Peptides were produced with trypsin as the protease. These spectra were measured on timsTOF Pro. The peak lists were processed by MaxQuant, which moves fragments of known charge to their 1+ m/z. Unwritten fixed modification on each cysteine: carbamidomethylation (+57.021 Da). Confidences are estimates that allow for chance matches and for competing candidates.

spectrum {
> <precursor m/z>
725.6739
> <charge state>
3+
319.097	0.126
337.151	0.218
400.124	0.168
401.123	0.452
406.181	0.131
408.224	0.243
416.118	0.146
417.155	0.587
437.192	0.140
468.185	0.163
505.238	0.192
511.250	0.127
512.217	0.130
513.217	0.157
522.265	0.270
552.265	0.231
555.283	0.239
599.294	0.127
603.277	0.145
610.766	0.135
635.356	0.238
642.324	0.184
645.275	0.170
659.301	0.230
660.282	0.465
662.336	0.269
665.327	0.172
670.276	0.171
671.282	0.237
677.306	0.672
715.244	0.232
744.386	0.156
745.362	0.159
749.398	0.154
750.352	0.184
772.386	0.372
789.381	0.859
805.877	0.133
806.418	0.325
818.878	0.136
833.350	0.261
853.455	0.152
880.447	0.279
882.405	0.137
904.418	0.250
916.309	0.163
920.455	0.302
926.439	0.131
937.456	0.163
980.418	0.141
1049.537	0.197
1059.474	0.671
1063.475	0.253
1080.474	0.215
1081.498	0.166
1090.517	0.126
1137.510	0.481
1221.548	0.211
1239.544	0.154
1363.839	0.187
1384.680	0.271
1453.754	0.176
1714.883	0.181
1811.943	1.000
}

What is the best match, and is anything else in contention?
QCQIFLFTGCNGNLNNFK (almost certain)

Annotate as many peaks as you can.
* 408.224 = y3 +NFK
* 522.265 = y4 +N
* 635.356 = y5 +L
* 749.398 = y6 +N
* 806.418 = y7 +G
* 920.455 = y8 +N
* 1080.474 = y9 +C
* 1137.510 = y10 +G
* 417.155 = b3 +QCQ
* 677.306 = b5 +IF
* 937.456 = b7 +LF
* 505.238 = y4-NH3
* 789.381 = y7-NH3
* 1063.475 = y9-NH3
* 1221.548 = y11-NH3
* 610.766 = y11-H2O(2+)
* 400.124 = b3-NH3
* 513.217 = b4-NH3
* 659.301 = b5-H2O
* 660.282 = b5-NH3
* 772.386 = b6-H2O

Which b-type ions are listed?
b3, b5 and b7.

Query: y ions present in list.
y3, y4, y5, y6, y7, y8, y9 and y10.

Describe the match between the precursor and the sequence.
From the calculated m/z, 725.6752, an error of -1.8 ppm follows.

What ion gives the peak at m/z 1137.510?
You are looking at y10 at m/z 1137.510, which corresponds to the last 10 residues (GCNGNLNNFK), charge 1+.